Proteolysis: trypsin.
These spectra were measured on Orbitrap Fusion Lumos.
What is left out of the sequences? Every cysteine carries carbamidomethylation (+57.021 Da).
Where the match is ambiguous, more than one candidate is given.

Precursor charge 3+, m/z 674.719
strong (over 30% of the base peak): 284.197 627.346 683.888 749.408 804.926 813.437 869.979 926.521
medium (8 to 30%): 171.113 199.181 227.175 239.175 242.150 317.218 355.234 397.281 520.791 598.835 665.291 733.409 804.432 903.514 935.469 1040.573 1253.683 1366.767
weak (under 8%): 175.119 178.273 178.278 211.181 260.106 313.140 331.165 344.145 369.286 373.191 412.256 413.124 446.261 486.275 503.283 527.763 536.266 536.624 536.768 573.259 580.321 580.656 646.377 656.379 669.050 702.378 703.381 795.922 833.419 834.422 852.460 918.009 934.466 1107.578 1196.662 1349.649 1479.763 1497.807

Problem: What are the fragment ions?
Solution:
y3 317.218
y4 446.261
y6 646.377
y7 733.409
y8 903.514
y9 1040.573
y9 2+ 520.791
y11 1196.662
y11 2+ 598.835
y12 1253.683
y12 2+ 627.346
y13 1366.767
y13 2+ 683.888
y14 1497.807
y14 2+ 749.408
y15 2+ 813.437
y16 2+ 869.979
y16 3+ 580.321
y17 2+ 926.521
b2 171.113
b3 284.197
b4 397.281
b6 656.379
y15-H2O 2+ 804.432
y15-NH3 2+ 804.926
y17-NH3 2+ 918.009
a4 369.286
int(IL-CO) 199.181
int(IL) 227.175
int(LQ) 242.150
int(QM) 260.106
int(LLQ) 355.234
int(LQM) 373.191
int(LLQM) 486.275
y16 3+ M+1 580.656

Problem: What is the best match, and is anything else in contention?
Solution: GILLQMLGGVHK(ac)STVEGIK (90%)